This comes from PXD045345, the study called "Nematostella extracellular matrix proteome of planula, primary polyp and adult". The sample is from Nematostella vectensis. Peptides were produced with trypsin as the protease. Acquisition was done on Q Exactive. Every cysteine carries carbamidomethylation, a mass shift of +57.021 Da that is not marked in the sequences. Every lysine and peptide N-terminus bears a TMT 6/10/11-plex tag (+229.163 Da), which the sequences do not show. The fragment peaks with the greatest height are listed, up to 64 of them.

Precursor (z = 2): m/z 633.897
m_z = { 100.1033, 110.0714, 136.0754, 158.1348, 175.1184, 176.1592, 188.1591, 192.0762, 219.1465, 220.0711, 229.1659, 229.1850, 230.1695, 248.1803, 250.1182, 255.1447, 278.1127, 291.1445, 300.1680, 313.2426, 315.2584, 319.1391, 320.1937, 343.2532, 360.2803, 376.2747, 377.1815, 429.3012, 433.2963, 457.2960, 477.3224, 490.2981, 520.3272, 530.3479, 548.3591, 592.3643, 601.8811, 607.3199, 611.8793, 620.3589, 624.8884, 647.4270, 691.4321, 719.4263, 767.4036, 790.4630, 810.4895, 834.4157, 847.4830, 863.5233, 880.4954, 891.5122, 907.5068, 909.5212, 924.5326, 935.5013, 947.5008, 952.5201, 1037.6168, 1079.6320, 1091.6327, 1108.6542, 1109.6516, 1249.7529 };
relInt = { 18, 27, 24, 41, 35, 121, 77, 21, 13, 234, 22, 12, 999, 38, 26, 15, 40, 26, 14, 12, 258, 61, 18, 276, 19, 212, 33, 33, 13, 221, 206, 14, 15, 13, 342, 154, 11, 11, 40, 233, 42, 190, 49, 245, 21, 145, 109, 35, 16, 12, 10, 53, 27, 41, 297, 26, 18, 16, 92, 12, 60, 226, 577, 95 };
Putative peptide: INYVATK, almost certain
Modified residues: only the fixed ones
Elemental formula: C53[13C]8H101N11[15N]2O15
Theoretical neutral mass: 1265.7749 Da
Explained intensity: 66%
Cleavages seen: 6 of 6
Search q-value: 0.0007
Source protein: Exocyst complex component 5 (NEMVEDRAFT_v1g246570, A7SPG2)
Position in protein: 102-108
Organism: Nematostella vectensis
Neutral mass: 1265.779 Da
Residues the ladder does not order: none
Matched peaks:
immonium Y	136.0754
tag ion	230.1695
int(NY-CO)	250.1182
int(NY)	278.1127
a(1)	315.2584
b(1)	343.2532
y(1)	376.2747
int(NYV)	377.1815
a(2)	429.3012
b(2)	457.2960
y(2)	477.3224
y(3)-H2O	530.3479
y(3)	548.3591
a(3)	592.3643
b(3)	620.3589
p-H2O++	624.8884
y(4)	647.4270
a(4)	691.4321
b(4)	719.4263
b(5)	790.4630
y(5)	810.4895
b(6)	891.5122
y(6)-NH3	907.5068
y(6)	924.5326